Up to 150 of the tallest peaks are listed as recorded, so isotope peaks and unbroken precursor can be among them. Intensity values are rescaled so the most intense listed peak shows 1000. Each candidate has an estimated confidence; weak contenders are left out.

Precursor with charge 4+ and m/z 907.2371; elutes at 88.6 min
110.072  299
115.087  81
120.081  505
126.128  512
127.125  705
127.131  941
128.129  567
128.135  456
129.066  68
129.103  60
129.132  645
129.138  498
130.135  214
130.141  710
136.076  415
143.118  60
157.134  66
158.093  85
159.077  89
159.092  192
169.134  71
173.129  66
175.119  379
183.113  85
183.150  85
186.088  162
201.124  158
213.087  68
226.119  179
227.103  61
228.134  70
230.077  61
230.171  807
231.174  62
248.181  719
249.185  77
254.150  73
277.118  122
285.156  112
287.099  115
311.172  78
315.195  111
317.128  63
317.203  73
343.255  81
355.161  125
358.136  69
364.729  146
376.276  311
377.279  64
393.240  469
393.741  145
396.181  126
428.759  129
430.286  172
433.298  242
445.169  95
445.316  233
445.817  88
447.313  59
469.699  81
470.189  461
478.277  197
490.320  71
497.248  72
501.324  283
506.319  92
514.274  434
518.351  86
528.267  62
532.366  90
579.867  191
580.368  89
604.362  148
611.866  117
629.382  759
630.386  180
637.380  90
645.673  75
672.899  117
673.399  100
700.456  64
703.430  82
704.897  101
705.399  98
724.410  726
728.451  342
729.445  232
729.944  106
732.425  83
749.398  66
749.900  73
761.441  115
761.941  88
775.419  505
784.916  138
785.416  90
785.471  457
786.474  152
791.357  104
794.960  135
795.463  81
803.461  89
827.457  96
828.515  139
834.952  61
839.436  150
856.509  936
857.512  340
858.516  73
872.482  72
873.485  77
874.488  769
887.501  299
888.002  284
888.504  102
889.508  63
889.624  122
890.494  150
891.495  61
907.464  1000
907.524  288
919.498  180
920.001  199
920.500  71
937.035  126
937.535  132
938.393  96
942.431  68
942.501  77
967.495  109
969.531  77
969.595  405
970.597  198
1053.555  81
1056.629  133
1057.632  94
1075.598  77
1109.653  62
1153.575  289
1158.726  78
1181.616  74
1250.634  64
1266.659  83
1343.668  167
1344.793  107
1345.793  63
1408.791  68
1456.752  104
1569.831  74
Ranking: {"[TMT6plex]-SIAQVGAISAGNDFEVGQMIADAM[Oxidation]DK[TMT6plex]VGK[TMT6plex]": "confident, 99%"}
Elemental formula: C148[13C]12H264N37[15N]3O50S2; Theoretical neutral mass: 3624.9100 Da; Share of listed intensity explained: 53%; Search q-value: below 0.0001
Labelled peaks:
127.13	reporter ion
856.51	b7
230.17	tag ion
629.38	b4
130.14	reporter ion
127.13	reporter ion
129.13	reporter ion
128.13	reporter ion
126.13	reporter ion
120.08	imm(F)
129.14	reporter ion
785.47	b6
128.14	reporter ion
969.60	b8
728.45	b5
857.51	b7 M+1
376.28	y1
887.50	y13-CH4SO^2
888.00	y13-CH4SO^2 M+1
501.32	b3
433.30	y2
445.32	y4^2
729.45	y10-CH4SO^2
130.14	reporter ion
920.00	y13^2 M+1
970.60	b8 M+1
579.87	y7-CH4SO^2
630.39	b4 M+1
919.50	y13^2
430.29	b2
786.47	b6 M+1
828.52	a7
1056.63	b9
889.62	y4
611.87	y7^2
672.90	y9-CH4SO^2
761.44	y10^2
287.10	int. GND
285.16	int. QVG
1344.79	y9-CH4SO
729.94	y10-CH4SO^2 M+1
888.50	y13-CH4SO^2 M+2
704.90	y9^2
673.40	y9-CH4SO^2 M+1
705.40	y9^2 M+1
1057.63	b9 M+1
532.37	y3
580.37	y7-CH4SO^2 M+1
445.82	y4^2 M+1
761.94	y10^2 M+1
1158.73	y7-CH4SO
858.52	b7 M+2
317.20	b1
920.50	y13^2 M+2
228.13	int. VGA
358.14	int. AGND
1408.79	y9
377.28	y1 M+1
700.46	a5
317.13	int. GQM
1345.79	y9-CH4SO M+1
1109.65	b10-H2O
231.17	tag ion M+1
Likely co-fragmented peptide: [TMT6plex]-YIGPDVPQEDLIWQDPIPAGNR (3+), giving y1 175.12, b2 506.32, y5 514.27, y7 724.41, b5 775.42, y8 839.44, b6 874.49, y9 967.50, y10 1153.58, y11 1266.66, b10 1343.67, b11 1456.75, b12 1569.83

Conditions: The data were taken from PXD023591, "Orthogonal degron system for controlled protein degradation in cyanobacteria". Sampled organism(s): Synechococcus elongatus PCC 7942 = FACHB-805. Proteolysis was carried out with trypsin.